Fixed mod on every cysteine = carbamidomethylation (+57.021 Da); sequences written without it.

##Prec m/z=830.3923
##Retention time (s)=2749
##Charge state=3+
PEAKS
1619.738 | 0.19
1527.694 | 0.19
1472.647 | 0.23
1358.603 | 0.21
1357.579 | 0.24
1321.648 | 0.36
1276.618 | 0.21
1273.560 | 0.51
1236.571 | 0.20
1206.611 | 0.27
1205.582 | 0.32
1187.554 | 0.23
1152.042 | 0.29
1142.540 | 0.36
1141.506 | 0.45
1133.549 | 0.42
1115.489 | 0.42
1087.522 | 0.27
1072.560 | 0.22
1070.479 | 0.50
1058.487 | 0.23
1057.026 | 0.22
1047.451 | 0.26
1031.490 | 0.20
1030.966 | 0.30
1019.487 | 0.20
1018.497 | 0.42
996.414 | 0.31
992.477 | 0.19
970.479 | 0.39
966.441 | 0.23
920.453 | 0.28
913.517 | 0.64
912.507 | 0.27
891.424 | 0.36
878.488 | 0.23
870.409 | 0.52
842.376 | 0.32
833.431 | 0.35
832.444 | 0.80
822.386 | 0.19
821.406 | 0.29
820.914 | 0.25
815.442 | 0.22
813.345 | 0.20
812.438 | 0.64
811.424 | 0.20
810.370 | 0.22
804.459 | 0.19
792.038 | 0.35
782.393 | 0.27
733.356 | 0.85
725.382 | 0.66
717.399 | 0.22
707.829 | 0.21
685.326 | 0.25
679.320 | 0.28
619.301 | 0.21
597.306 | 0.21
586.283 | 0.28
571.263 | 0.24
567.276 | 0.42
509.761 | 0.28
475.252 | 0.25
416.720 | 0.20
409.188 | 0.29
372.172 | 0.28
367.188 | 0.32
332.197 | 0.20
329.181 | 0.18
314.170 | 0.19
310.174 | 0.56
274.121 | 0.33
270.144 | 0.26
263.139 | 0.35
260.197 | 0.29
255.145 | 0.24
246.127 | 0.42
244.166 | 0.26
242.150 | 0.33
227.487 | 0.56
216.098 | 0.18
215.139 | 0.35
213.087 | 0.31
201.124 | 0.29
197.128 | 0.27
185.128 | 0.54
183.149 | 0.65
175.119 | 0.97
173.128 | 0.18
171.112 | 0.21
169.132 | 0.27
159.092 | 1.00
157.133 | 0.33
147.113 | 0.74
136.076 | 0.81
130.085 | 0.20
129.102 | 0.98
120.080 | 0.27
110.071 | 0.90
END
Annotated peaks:
147.113: y1
310.174: y2
586.283: y4
733.356: y5
870.409: y6
1070.479: y8
1141.506: y9
571.263: y9^2
992.477: y16^2
1187.554: y19^2
409.188: b3
367.188: b6^2
832.444: b7
416.720: b7^2
1018.497: b8
509.761: b8^2
1133.549: b9
567.276: b9^2
1619.738: b14
810.370: b14^2
129.102: y1-H2O
130.085: y1-NH3
110.071: imm. H
120.080: imm. F
136.076: imm. Y
159.092: imm. W
First choice: DHRPQVVWDSQAAEHFFEYK (0.99)
Mods: none; Formula: C114H157N31O33; Monoisotopic mass: 2488.1560 Da; Bond coverage: 14 of 19; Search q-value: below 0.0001; Neutral mass: 2488.155 Da; Order taken from the database: H2-R3, Q5-V6, S10-Q11, A13-E14, F17-E18

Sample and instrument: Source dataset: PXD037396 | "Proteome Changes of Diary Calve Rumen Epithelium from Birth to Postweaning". The sample under study is from Bos taurus. Cleaved with trypsin. Setup: Q Exactive HF, HCD.